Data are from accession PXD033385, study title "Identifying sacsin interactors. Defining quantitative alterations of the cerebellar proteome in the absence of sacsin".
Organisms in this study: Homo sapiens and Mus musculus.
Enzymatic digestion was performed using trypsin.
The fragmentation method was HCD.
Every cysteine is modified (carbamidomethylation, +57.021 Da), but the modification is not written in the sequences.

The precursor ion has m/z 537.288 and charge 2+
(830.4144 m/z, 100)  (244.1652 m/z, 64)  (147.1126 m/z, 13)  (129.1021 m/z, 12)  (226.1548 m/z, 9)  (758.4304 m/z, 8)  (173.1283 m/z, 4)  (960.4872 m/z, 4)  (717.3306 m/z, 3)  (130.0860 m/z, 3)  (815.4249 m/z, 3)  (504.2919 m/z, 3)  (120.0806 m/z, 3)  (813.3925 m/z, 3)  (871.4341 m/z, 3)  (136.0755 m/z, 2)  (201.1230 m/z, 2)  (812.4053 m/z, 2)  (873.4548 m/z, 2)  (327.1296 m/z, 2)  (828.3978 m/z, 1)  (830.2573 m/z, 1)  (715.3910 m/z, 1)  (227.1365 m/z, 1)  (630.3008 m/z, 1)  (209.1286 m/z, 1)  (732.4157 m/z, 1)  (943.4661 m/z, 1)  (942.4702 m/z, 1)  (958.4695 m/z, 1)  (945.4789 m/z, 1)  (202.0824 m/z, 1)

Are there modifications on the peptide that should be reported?
No, there is none to report.

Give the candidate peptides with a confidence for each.
ISFRPNDPK 99%

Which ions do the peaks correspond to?
120.08 imm F, 129.10 y1-H2O, 130.09 y1-NH3, 147.11 y1, 173.13 a2, 201.12 b2, 226.15 y2-H2O, 227.14 y2-NH3, 244.17 y2, 327.13 PND internal, 504.29 b4, 715.39 b6, 812.41 b7-H2O, 813.39 b7-NH3, 830.41 b7, 873.45 y7, 942.47 y8-H2O, 943.47 y8-NH3, 960.49 y8